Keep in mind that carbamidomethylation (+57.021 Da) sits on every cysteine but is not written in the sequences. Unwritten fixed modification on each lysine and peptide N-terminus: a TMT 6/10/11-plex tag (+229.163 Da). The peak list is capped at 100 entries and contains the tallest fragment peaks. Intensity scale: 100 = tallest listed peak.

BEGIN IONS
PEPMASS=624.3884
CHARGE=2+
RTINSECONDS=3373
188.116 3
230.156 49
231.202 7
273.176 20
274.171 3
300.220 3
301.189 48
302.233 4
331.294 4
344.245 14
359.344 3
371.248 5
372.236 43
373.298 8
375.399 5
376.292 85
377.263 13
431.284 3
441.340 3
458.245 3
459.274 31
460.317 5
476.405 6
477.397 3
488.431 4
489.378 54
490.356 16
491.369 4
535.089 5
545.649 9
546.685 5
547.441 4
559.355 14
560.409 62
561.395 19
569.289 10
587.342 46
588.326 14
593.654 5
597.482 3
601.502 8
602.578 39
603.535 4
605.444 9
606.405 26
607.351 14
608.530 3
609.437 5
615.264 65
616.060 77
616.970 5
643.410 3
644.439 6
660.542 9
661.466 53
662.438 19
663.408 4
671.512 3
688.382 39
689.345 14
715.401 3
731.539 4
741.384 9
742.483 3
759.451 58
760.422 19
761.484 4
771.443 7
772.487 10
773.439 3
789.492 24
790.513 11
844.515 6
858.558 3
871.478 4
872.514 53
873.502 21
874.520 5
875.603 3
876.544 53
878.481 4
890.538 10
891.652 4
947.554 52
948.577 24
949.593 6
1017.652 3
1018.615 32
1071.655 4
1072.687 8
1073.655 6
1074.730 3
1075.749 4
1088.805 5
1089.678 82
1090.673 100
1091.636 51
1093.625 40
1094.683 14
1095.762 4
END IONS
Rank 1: AASQTALK (almost certain)
PTMs: only the fixed ones | Formula: C49[13C]8H100N12[15N]2O16 | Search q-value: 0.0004 | Precursor neutral mass: 1246.762 Da | Residues whose order the peaks leave open: none
Fragment annotation: 344.25 is a2; 372.24 is b2; 376.29 is y1; 431.28 is a3; 459.27 is b3; 489.38 is y2; 560.41 is y3; 587.34 is b4; 643.41 is y4-H2O; 644.44 is y4-NH3; 661.47 is y4; 688.38 is b5; 741.38 is b6-H2O; 759.45 is b6; 772.49 is y5-NH3; 789.49 is y5; 844.52 is a7; 858.56 is y6-H2O; 872.51 is b7; 876.54 is y6; 947.55 is y7

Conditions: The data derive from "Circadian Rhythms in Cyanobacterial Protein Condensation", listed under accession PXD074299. Biological source: Synechococcus elongatus PCC 7942 = FACHB-805. Recorded for this sample: strain: PCC 7942; time: dusk; extract: soluble supernatant fraction. Proteins were cut into peptides with trypsin. Recorded with CID fragmentation (instrument: Orbitrap Fusion Lumos).